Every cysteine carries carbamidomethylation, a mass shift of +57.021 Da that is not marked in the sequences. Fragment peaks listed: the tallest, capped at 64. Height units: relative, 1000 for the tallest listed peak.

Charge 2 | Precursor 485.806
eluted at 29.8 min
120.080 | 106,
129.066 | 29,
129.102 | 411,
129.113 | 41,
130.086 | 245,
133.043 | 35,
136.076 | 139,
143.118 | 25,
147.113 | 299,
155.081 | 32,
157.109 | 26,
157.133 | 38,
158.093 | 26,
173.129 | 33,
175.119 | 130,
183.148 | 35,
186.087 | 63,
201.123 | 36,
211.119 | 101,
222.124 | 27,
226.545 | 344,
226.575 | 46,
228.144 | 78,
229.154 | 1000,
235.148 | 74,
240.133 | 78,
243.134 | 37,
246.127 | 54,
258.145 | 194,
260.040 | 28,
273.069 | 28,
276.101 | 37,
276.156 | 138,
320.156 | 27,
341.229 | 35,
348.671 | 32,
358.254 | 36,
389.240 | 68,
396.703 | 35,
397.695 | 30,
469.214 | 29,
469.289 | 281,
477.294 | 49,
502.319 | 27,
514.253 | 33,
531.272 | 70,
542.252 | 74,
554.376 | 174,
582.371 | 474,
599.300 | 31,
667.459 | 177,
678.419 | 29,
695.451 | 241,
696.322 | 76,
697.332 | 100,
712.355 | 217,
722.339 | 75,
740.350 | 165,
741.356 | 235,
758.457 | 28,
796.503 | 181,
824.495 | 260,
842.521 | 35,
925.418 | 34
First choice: RALQILEK (99%)
Mods: none
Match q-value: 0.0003
Protein match: Peptidase (CBS1_05550, A0AAE6CE04)
Residues: 175-182
Neutral mass: 969.597 Da
Stretches of unproven order: R1-A2
Ion assignments:
ion	m/z
b(5)	582.37
y(1)-H2O	129.10
y(1)	147.11
b(4)	469.29
b(7)	824.50
y(1)-NH3	130.09
b(6)	695.45
y(2)-H2O	258.15
y(7)-H2O	796.50
a(6)	667.46
a(5)	554.38
y(2)	276.16
b(2)-NH3	211.12
b(2)	228.14
b(4)²⁺	235.15
y(3)	389.24
precursor-NH3²⁺	477.29
a(1)	129.11
b(3)	341.23
b(6)-NH3	678.42
y(4)	502.32

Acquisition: Derived from Fervidobacterium changbaicum. Sample conditions: strain: CBS-1; genome: CP026721. The protein sample was treated with trypsin for digestion. Which instrument? Orbitrap Exploris 480.